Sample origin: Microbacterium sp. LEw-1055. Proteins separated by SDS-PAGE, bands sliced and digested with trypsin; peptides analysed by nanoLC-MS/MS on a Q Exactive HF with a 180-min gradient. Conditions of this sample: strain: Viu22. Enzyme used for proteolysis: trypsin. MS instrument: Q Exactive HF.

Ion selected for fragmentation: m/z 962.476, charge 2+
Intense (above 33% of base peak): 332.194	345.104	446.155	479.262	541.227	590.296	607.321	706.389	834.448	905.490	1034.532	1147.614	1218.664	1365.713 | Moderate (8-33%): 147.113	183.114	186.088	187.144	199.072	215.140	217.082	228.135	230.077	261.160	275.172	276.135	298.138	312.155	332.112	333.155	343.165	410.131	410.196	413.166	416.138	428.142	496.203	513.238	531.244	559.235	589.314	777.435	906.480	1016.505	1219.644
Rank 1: GGDDTLFALEAGAVQFGQK
Estimated probability: 99%
PTMs: none; Elemental formula: C85H130N22O29; Calculated mass: 1922.9374 Da; Explained intensity: 87%; Backbone bonds with an ion: 16 of 18; Observed mass: 1922.937 Da; Order not fixed by the main ion series: G1-D3
Ions assigned: y4 (479.26), y10 (1034.53), y8 (834.45), y3 (332.19), y5 (607.32), y9 (905.49), y12 (1218.66), y13 (1365.71), y11 (1147.61), b4 (345.10), b5 (446.16), y5-NH3 (590.30), y6 (706.39), b6-H2O (541.23), VQ internal (228.14), b6 (559.24), b3 (230.08), TL-CO internal (187.14), TL internal (215.14), b5-H2O (428.14), LF internal (261.16), y7 (777.44), QFG internal (333.16), GQ internal (186.09), y1 (147.11), y10-H2O (1016.51), a6 (531.24), DT internal (217.08), DT-H2O internal (199.07), QF internal (276.14), DDT internal (332.11), y2 (275.17)